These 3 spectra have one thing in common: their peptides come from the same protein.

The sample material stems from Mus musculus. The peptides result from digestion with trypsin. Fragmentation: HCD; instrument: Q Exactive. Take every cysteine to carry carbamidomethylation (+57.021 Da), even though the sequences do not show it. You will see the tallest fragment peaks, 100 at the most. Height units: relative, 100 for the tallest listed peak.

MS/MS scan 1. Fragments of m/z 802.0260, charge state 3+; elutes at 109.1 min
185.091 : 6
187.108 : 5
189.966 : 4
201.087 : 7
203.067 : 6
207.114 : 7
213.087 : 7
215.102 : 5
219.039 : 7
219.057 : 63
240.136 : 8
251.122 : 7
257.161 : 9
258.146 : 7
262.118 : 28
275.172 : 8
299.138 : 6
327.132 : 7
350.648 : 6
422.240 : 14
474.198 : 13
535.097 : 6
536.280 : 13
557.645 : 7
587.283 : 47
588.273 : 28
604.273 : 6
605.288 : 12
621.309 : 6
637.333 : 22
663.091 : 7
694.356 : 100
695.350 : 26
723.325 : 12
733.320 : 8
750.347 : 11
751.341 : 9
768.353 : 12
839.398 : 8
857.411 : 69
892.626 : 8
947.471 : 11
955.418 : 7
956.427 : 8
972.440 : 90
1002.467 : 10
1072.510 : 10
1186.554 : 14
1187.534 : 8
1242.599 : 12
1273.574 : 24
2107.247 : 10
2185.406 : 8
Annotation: 275.172 (y2 +QK), 422.240 (y3 +F), 536.280 (y4 +N), 637.333 (y5 +T), 694.356 (y6 +G), 857.411 (y7 +Y), 972.440 (y8 +D), 1186.554 (y10 +DV), 1273.574 (y11 +S), 605.288 (b5), 768.353 (b6 +Y), 1002.467 (b8 +YA), 257.161 (y2-H2O), 258.146 (y2-NH3), 839.398 (y7-H2O), 955.418 (y8-NH3), 213.087 (b2-H2O), 474.198 (b4-H2O), 587.283 (b5-H2O), 588.273 (b5-NH3), 750.347 (b6-H2O), 751.341 (b6-NH3), 187.108 (DV-CO internal), 201.087 (AE internal), 203.067 (SD internal), 215.102 (DV internal), 262.118 (FN internal), 299.138 (YY-CO internal), 327.132 (YY internal), 956.427 (y8-NH3 isotope)
Likeliest peptide: ETFNLYYAESDVDYGTNFQK
Certainty: 99%

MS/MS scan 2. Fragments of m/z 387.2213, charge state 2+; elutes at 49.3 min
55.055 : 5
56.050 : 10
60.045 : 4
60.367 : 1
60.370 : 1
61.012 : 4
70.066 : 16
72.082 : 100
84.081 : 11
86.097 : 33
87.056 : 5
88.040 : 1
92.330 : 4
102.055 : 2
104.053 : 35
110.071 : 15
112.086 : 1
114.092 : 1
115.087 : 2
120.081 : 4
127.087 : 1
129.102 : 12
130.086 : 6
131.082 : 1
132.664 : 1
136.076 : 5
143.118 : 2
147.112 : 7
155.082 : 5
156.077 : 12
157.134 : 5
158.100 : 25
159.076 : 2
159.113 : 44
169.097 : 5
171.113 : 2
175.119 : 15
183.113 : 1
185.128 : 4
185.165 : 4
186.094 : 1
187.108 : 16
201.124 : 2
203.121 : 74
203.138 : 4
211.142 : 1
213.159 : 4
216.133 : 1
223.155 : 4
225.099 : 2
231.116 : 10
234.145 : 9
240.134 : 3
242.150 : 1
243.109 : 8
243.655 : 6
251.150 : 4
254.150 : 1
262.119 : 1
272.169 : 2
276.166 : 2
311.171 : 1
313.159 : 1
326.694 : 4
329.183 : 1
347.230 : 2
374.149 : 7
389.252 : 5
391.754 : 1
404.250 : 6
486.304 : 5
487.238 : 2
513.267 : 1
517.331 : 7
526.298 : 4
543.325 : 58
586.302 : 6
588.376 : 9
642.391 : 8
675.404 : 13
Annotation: 175.119 (y1 +R), 276.166 (y2 +T), 389.252 (y3 +L), 486.304 (y4 +P), 243.655 (y4++), 543.325 (y5 +G), 272.169 (y5++), 642.391 (y6 +V), 231.116 (b2 +MV), 526.298 (y5-NH3), 203.121 (a2), 127.087 (GP-CO internal), 155.082 (GP internal), 211.142 (PL internal), 254.150 (VGP internal), 70.066 (Imm-P), 72.082 (Imm-V), 86.097 (Imm-L/I), 104.053 (Imm-M), 112.086 (Imm-R-NH3)
Likeliest peptide: MVGPLTR
Certainty: 99%
Another precursor seems to contribute: VSALGLSK/2 at m/z 387.74, with 147.112 (y1), 187.108 (b2), 234.145 (y2), 347.230 (y3), 404.250 (y4), 517.331 (y5), 588.376 (y6), 675.404 (y7)

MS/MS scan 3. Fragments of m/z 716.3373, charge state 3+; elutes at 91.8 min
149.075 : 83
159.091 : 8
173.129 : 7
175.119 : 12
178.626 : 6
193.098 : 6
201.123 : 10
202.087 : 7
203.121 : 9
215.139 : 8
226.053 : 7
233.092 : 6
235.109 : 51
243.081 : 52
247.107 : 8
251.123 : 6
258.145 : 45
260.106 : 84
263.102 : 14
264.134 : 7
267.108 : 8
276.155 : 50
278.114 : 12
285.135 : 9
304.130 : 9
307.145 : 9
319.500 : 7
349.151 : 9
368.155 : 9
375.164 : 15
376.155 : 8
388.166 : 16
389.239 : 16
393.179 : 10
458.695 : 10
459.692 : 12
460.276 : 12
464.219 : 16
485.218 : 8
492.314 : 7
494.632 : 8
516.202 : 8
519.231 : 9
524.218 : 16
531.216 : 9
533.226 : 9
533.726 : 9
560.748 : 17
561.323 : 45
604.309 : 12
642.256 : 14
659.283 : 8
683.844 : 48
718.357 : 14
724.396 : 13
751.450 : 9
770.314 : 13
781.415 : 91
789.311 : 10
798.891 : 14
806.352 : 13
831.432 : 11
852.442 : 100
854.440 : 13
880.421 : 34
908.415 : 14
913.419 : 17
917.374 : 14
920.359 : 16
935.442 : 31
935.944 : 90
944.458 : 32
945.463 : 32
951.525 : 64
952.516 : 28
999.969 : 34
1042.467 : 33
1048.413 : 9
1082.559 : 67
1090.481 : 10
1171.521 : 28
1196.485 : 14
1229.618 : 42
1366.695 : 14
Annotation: 276.155 (y2 +EK), 389.239 (y3 +I), 460.276 (y4 +A), 561.323 (y5 +T), 724.396 (y6 +Y), 781.415 (y7 +G), 852.442 (y8 +A), 951.525 (y9 +V), 1082.559 (y10 +M), 1229.618 (y11 +F), 1366.695 (y12 +H), 683.844 (y12++), 798.891 (y14++ +TE), 880.421 (y15++ +Y), 944.458 (y16++ +Q), 260.106 (b2 +MQ), 388.166 (b3 +Q), 459.692 (b7++), 533.226 (b8++ +F), 1196.485 (b9 +M), 258.145 (y2-H2O), 935.442 (y16-H2O++), 935.944 (y16-NH3++), 999.969 (y17-NH3++), 243.081 (b2-NH3), 1048.413 (b8-NH3), 524.218 (b8-H2O++), 267.108 (EH internal), 285.135 (HF internal), 368.155 (TEH internal), 375.164 (QYT-H2O internal), 393.179 (QYT internal), 531.216 (YTEH internal), 533.726 (b8++ isotope)
Likeliest peptide: MQQYTEHFMVAGYTAIEK
Certainty: 99%

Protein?
Ephrin type-A receptor 2 (Epha2, Q03145).

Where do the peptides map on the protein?
ETFNLYYAESDVDYGTNFQK (116-135), MVGPLTR (168-174), MQQYTEHFMVAGYTAIEK (919-936).

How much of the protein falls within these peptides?
45 of 977 residues (5%).